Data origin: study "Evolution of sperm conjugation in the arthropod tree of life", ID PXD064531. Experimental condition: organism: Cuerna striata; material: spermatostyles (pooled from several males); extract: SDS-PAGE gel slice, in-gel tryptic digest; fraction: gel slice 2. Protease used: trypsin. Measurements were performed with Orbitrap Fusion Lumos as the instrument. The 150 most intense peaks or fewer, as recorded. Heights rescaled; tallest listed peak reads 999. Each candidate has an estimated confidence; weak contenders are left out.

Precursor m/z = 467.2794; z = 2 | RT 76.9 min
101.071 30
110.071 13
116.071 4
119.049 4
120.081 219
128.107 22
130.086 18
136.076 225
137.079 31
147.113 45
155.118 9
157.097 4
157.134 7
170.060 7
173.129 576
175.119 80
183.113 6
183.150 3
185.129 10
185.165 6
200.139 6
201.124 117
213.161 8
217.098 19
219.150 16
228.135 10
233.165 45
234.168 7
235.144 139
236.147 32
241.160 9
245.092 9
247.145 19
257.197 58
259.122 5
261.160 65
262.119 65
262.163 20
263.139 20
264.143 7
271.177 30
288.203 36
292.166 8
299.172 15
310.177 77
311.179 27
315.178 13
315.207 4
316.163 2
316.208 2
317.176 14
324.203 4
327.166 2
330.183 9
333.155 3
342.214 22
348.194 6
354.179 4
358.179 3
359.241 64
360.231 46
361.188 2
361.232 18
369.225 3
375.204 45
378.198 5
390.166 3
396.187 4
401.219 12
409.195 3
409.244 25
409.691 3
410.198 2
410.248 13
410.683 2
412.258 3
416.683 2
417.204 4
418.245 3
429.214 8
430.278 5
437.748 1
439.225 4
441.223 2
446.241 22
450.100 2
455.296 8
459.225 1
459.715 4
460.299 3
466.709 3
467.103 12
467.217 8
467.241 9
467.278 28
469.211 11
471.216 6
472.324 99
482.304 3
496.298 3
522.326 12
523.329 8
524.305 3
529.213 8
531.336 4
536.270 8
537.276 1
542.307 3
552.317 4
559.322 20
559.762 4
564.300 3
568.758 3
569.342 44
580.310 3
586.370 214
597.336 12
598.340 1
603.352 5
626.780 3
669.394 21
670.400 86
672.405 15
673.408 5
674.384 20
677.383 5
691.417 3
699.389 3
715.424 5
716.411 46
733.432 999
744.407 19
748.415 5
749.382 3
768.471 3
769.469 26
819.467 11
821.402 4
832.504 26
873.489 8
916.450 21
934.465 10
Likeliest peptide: TVFNLALR
Match probability: 0.99
PTMs: none
Molecular formula: C43H72N12O11
Mass error: -0.1 ppm
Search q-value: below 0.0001
Residues the ladder does not order: none
Assigned peaks: 175.12 (y1+); 288.20 (y2+); 359.24 (y3+); 472.32 (y4+); 586.37 (y5+); 733.43 (y6+); 832.50 (y7+); 201.12 (b2+); 348.19 (b3+); 271.18 (y2-NH3+); 342.21 (y3-NH3+); 455.30 (y4-NH3+); 569.34 (y5-NH3+); 716.41 (y6-NH3+); 183.11 (b2-H2O+); 330.18 (b3-H2O+); 173.13 (a2+); 467.28 (prec++); 157.13 (int(LA-CO)); 185.13 (int(LA)); 200.14 (int(NL-CO)); 219.15 (int(VF-CO)); 228.14 (int(NL)); 247.15 (int(VF)); 262.12 (int(FN)); 299.17 (int(NLA)); 361.19 (int(VFN)); 375.20 (int(FNL)); 412.26 (int(NLAL)); 446.24 (int(FNLA)); 120.08 (imm(F))